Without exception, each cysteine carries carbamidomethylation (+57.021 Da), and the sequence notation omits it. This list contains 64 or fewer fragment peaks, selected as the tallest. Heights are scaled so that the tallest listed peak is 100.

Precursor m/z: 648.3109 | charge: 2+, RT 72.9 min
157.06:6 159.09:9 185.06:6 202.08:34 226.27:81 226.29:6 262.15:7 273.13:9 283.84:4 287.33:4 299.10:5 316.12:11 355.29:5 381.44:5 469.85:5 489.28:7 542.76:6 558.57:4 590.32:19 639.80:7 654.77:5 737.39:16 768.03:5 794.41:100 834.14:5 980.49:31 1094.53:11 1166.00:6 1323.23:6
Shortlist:
1. SNNWGFTNLSR [almost certain]
Modifications: none
Elemental formula: C56H82N18O18
Error: +1.4 ppm
Bonds covered: 7 of 10
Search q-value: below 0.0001
From protein: Uncharacterized protein (CHLRE_09g388200v5, A8IZK3)
Protein positions: 168-178
Annotated peaks: [(262.15, "y2"), (489.28, "y4"), (590.32, "y5"), (737.39, "y6"), (794.41, "y7"), (980.49, "y8"), (1094.53, "y9"), (202.08, "b2"), (316.12, "b3"), (185.06, "b2-17"), (299.10, "b3-17"), (639.80, "prec-17^2"), (159.09, "immonium W")]

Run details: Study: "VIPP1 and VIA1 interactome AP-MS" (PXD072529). Species in the dataset: Synechocystis sp. PCC 6803 and Chlamydomonas reinhardtii. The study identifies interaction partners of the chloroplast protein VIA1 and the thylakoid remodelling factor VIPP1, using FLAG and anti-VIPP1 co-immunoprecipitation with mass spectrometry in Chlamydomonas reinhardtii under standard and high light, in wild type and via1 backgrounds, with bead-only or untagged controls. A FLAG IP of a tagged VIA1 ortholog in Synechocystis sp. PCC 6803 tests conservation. Conditions of this sample: extract: co-immunoprecipitation eluate, in-gel trypsin digest. Digested with trypsin. Fragmentation was done with HCD.